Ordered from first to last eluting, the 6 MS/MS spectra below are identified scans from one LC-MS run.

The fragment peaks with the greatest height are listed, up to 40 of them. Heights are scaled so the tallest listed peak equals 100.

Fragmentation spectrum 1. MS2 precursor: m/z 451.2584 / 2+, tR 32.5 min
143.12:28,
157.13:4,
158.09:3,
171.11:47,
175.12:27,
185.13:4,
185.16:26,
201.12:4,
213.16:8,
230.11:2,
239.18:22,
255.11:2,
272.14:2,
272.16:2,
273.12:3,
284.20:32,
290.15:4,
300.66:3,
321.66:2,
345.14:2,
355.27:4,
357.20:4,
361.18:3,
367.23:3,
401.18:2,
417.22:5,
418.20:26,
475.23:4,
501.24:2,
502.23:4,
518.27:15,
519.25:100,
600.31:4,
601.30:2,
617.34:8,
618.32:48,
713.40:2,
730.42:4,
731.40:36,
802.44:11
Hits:
1) VALVTGAN[Deamidated]R [very strong, 99%]
Matched peaks:
143.12:28 <a2>,
157.13:4 <internal AL-28>,
158.09:3 <y1-17>,
171.11:47 <b2>,
175.12:27 <y1>,
185.13:4 <internal AL>,
185.16:26 <internal LV-28>,
201.12:4 <internal VT>,
213.16:8 <internal LV>,
230.11:2 <internal TGA>,
239.18:22 <n/a>,
255.11:2 <n/a>,
272.14:2 <n/a>,
272.16:2 <n/a>,
273.12:3 <y2-17>,
284.20:32 <b3>,
290.15:4 <y2>,
300.66:3 <y6-18(2+)>,
321.66:2 <n/a>,
345.14:2 <internal TGAN[Deamidated]>,
355.27:4 <n/a>,
357.20:4 <y7-18(2+)>,
361.18:3 <y3>,
367.23:3 <n/a>,
401.18:2 <y4-17>,
417.22:5 <n/a>,
418.20:26 <y4>,
475.23:4 <n/a>,
501.24:2 <y5-18>,
502.23:4 <y5-17>,
518.27:15 <n/a>,
519.25:100 <y5>,
600.31:4 <y6-18>,
601.30:2 <n/a>,
617.34:8 <n/a>,
618.32:48 <y6>,
713.40:2 <y7-18>,
730.42:4 <n/a>,
731.40:36 <y7>,
802.44:11 <y8>

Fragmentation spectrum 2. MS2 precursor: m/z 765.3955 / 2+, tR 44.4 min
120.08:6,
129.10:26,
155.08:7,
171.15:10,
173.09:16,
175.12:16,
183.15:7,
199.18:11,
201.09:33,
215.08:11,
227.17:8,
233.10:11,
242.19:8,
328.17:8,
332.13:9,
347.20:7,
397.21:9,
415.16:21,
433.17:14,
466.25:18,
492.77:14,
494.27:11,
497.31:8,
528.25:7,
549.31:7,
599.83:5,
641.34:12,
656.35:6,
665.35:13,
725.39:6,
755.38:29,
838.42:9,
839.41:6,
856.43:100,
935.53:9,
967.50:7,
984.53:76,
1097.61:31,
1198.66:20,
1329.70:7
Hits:
1) AEMTLKTNFFATR [very strong, 99%]
Matched peaks:
120.08:6 <imm(F)>,
129.10:26 <n/a>,
155.08:7 <n/a>,
171.15:10 <n/a>,
173.09:16 <a2>,
175.12:16 <y1>,
183.15:7 <n/a>,
199.18:11 <n/a>,
201.09:33 <b2>,
215.08:11 <internal MT-18>,
227.17:8 <n/a>,
233.10:11 <internal MT>,
242.19:8 <internal LK>,
328.17:8 <n/a>,
332.13:9 <b3>,
347.20:7 <y3>,
397.21:9 <n/a>,
415.16:21 <b4-18>,
433.17:14 <b4>,
466.25:18 <n/a>,
492.77:14 <y8(2+)>,
494.27:11 <y4>,
497.31:8 <n/a>,
528.25:7 <b5-18>,
549.31:7 <y9(2+)>,
599.83:5 <y10(2+)>,
641.34:12 <y5>,
656.35:6 <b6-18>,
665.35:13 <y11(2+)>,
725.39:6 <n/a>,
755.38:29 <y6>,
838.42:9 <y7-18>,
839.41:6 <n/a>,
856.43:100 <y7>,
935.53:9 <n/a>,
967.50:7 <y8-17>,
984.53:76 <y8>,
1097.61:31 <y9>,
1198.66:20 <y10>,
1329.70:7 <y11>

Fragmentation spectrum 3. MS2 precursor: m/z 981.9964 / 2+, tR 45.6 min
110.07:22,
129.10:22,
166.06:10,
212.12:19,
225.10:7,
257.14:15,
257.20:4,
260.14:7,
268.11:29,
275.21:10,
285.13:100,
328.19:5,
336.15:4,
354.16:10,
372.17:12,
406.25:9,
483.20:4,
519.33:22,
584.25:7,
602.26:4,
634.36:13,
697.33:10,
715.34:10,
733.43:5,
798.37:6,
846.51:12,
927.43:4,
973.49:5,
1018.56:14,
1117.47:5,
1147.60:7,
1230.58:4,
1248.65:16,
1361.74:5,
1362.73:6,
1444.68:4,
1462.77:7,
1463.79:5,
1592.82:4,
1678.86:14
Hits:
1) FHSETLTEGDLVDLMKK [very strong, 99%]
Matched peaks:
110.07:22 <imm(H)>,
129.10:22 <y1-18>,
166.06:10 <n/a>,
212.12:19 <n/a>,
225.10:7 <internal HS>,
257.14:15 <a2>,
257.20:4 <y2-18>,
260.14:7 <internal MK>,
268.11:29 <n/a>,
275.21:10 <y2>,
285.13:100 <b2>,
328.19:5 <internal DLV>,
336.15:4 <n/a>,
354.16:10 <b3-18>,
372.17:12 <b3>,
406.25:9 <y3>,
483.20:4 <b4-18>,
519.33:22 <y4>,
584.25:7 <b5-18>,
602.26:4 <b5>,
634.36:13 <y5>,
697.33:10 <b6-18>,
715.34:10 <b6>,
733.43:5 <y6>,
798.37:6 <b7-18>,
846.51:12 <y7>,
927.43:4 <b8-18>,
973.49:5 <prec-17(2+)>,
1018.56:14 <y9>,
1117.47:5 <b10>,
1147.60:7 <y10>,
1230.58:4 <n/a>,
1248.65:16 <y11>,
1361.74:5 <y12>,
1362.73:6 <n/a>,
1444.68:4 <n/a>,
1462.77:7 <y13>,
1463.79:5 <n/a>,
1592.82:4 <n/a>,
1678.86:14 <y15>

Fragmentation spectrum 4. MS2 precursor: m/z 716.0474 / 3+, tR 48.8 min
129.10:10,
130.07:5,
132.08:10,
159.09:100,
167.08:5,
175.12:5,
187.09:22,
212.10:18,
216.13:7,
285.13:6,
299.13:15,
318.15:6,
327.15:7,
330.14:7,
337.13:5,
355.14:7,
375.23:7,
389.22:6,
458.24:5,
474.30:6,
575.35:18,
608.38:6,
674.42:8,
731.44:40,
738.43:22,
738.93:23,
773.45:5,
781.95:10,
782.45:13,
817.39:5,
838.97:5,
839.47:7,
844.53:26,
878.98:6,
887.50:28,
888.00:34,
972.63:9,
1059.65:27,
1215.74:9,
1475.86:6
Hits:
1) EGWPNSPYGVSKLGVTVLSR [very strong, 99%]
Matched peaks:
129.10:10 <n/a>,
130.07:5 <n/a>,
132.08:10 <n/a>,
159.09:100 <imm(W)>,
167.08:5 <n/a>,
175.12:5 <y1>,
187.09:22 <n/a>,
212.10:18 <internal PN>,
216.13:7 <internal SK>,
285.13:6 <n/a>,
299.13:15 <internal PNS>,
318.15:6 <internal PYG>,
327.15:7 <n/a>,
330.14:7 <n/a>,
337.13:5 <n/a>,
355.14:7 <b3-18>,
375.23:7 <y3>,
389.22:6 <n/a>,
458.24:5 <n/a>,
474.30:6 <y4>,
575.35:18 <y5>,
608.38:6 <y12(2+)>,
674.42:8 <y6>,
731.44:40 <y7>,
738.43:22 <y14(2+)>,
738.93:23 <y14(2+)+i>,
773.45:5 <n/a>,
781.95:10 <y15(2+)>,
782.45:13 <y15(2+)+i>,
817.39:5 <n/a>,
838.97:5 <y16(2+)>,
839.47:7 <y16(2+)+i>,
844.53:26 <y8>,
878.98:6 <y17-17(2+)>,
887.50:28 <y17(2+)>,
888.00:34 <y17(2+)+i>,
972.63:9 <y9>,
1059.65:27 <y10>,
1215.74:9 <y12>,
1475.86:6 <y14>

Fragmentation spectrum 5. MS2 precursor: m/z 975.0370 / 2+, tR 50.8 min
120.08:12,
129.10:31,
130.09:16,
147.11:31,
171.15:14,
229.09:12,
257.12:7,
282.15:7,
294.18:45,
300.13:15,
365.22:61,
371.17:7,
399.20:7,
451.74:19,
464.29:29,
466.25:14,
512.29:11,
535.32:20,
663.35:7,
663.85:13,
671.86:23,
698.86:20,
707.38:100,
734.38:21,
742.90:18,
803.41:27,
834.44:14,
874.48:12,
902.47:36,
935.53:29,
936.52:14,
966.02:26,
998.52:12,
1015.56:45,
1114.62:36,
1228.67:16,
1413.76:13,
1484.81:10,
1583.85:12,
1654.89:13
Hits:
1) [Acetyl]-KEYGGLNVLVNNAAVAFK [strong, 90%]
Matched peaks:
120.08:12 <imm(F)>,
129.10:31 <y1-18>,
130.09:16 <y1-17>,
147.11:31 <y1>,
171.15:14 <n/a>,
229.09:12 <n/a>,
257.12:7 <internal NAA>,
282.15:7 <b2-18>,
294.18:45 <y2>,
300.13:15 <internal NNA>,
365.22:61 <y3>,
371.17:7 <internal NNAA>,
399.20:7 <internal VNNA>,
451.74:19 <n/a>,
464.29:29 <y4>,
466.25:14 <n/a>,
512.29:11 <n/a>,
535.32:20 <y5>,
663.35:7 <b12-18(2+)>,
663.85:13 <n/a>,
671.86:23 <n/a>,
698.86:20 <b13-18(2+)>,
707.38:100 <n/a>,
734.38:21 <b14-18(2+)>,
742.90:18 <n/a>,
803.41:27 <n/a>,
834.44:14 <y8>,
874.48:12 <n/a>,
902.47:36 <n/a>,
935.53:29 <n/a>,
936.52:14 <n/a>,
966.02:26 <prec-18(2+)>,
998.52:12 <b9-18>,
1015.56:45 <n/a>,
1114.62:36 <n/a>,
1228.67:16 <n/a>,
1413.76:13 <n/a>,
1484.81:10 <n/a>,
1583.85:12 <n/a>,
1654.89:13 <n/a>

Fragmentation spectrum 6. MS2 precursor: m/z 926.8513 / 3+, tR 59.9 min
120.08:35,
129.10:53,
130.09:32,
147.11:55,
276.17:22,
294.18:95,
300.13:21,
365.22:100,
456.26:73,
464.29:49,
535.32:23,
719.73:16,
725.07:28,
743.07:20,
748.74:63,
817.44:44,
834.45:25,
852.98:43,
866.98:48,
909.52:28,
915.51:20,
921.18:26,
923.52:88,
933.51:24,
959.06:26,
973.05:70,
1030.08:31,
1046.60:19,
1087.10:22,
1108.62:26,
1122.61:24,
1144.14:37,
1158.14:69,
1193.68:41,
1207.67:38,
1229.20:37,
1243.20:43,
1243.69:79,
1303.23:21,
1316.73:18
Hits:
1) ALRDFLRKEYGGLNVLVNNAAVAFK [very strong, 99%]
Matched peaks:
120.08:35 <imm(F)>,
129.10:53 <y1-18>,
130.09:32 <y1-17>,
147.11:55 <y1>,
276.17:22 <y2-18>,
294.18:95 <y2>,
300.13:21 <internal NNA>,
365.22:100 <y3>,
456.26:73 <b4>,
464.29:49 <y4>,
535.32:23 <y5>,
719.73:16 <n/a>,
725.07:28 <n/a>,
743.07:20 <n/a>,
748.74:63 <n/a>,
817.44:44 <b14(2+)>,
834.45:25 <y8>,
852.98:43 <n/a>,
866.98:48 <b15(2+)>,
909.52:28 <n/a>,
915.51:20 <n/a>,
921.18:26 <prec-17(3+)>,
923.52:88 <b16(2+)>,
933.51:24 <y9>,
959.06:26 <n/a>,
973.05:70 <b17(2+)>,
1030.08:31 <b18(2+)>,
1046.60:19 <y10>,
1087.10:22 <b19(2+)>,
1108.62:26 <n/a>,
1122.61:24 <b20(2+)>,
1144.14:37 <n/a>,
1158.14:69 <b21(2+)>,
1193.68:41 <n/a>,
1207.67:38 <b22(2+)>,
1229.20:37 <n/a>,
1243.20:43 <n/a>,
1243.69:79 <n/a>,
1303.23:21 <n/a>,
1316.73:18 <b24(2+)>

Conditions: This one is from Homo sapiens. Protein cleavage by trypsin. Fragmentation = HCD.